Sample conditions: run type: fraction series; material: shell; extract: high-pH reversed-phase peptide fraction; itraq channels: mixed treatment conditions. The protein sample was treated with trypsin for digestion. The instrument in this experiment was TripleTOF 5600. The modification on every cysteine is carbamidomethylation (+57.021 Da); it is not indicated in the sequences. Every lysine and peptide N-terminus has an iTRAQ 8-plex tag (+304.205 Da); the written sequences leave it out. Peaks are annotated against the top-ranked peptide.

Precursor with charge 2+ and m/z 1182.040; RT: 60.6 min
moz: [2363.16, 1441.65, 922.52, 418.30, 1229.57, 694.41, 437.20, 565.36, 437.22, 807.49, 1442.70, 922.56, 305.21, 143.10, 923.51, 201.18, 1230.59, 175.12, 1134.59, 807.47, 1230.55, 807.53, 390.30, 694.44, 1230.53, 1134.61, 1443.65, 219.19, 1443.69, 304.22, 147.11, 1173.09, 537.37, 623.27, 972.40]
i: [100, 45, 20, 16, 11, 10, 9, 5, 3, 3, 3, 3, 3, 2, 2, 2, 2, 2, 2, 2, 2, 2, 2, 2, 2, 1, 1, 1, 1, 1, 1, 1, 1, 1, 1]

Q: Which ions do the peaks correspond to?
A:
| m/z | ion |
|---|---|
| 175.12 | y1 +R |
| 437.20 | y3 +MM |
| 623.27 | y5 +AD |
| 972.40 | y8 +MAF |
| 1229.57 | y11 +GTV |
| 1441.65 | y13 +PD |
| 418.30 | b1 +L |
| 565.36 | b2 +F |
| 694.41 | b3 +E |
| 807.49 | b4 +I |
| 922.52 | b5 +D |
| 1134.61 | b7 +PD |
| 390.30 | a1 |
| 537.37 | a2 |
| 1173.09 | p-H2O(2+) |
| 2363.16 | p |

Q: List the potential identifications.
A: LFEIDPDGTVMAFADMMR
Confidence in the match: near certain, 99%
Other contenders: none